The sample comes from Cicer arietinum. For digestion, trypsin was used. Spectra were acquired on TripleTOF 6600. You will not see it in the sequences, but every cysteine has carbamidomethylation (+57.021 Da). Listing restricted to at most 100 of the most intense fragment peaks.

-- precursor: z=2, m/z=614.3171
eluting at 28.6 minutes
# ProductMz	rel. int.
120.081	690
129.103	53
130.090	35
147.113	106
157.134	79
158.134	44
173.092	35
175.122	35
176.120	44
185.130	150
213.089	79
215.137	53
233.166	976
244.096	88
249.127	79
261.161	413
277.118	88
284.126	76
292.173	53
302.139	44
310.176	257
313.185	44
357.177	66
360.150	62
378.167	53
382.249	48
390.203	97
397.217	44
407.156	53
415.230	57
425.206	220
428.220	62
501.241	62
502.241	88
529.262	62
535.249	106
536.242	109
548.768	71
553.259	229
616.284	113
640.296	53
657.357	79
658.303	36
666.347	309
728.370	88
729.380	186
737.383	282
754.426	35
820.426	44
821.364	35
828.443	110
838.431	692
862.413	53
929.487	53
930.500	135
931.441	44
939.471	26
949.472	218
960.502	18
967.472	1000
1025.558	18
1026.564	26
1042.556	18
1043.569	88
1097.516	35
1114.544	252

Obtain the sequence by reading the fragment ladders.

Taking the precursor at m/z 614.3171 with its charge of 2+, we get a neutral mass of 1226.620 Da.

Reading from the C-terminal end, the y series starts at water plus a proton (19.018):
y1 147.113: +128.095 = K
y2 310.176: +163.063 = Y
y3 425.206: +115.030 = D
y4 553.259: +128.053 = Q
y5 666.347: +113.088 = L/I
y6 737.383: +71.036 = A
y7 838.431: +101.048 = T
y8 967.472: +129.041 = E
y9 1114.544: +147.072 = F
Intact peptide (MH+) less the final y ion: 113.08 = L/I

b series, N-terminal residue first, counted from a proton (1.007):
b2 261.161: +260.154 = possibly F + L/I
b3 390.203: +129.042 = E

matched_peptide = LFETALQDYK; calculated_mass = 1226.618 Da. Caveat: nothing in these steps tells L from I.

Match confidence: 99%
Interpreted peaks: y8 (967.472); a2 (233.166); y7 (838.431); F immonium (120.081); b2 (261.161); y5 (666.347); y6 (737.383); y2 (310.176); y9 (1114.544); y4 (553.259); y3 (425.206); y8-H2O (949.472); int. AL (185.130); y4-NH3 (536.242); y1 (147.113); y4-H2O (535.249); b3 (390.203); int. QD (244.096); int. FE (277.118); int. AL-CO (157.134); b6-H2O (657.357); y9-H2O^2+ (548.768); int. LQD (357.177); int. QDY (407.156); y1-H2O (129.103); int. FET (378.167); y7-H2O (820.426); int. TA (173.092); y9-NH3 (1097.516)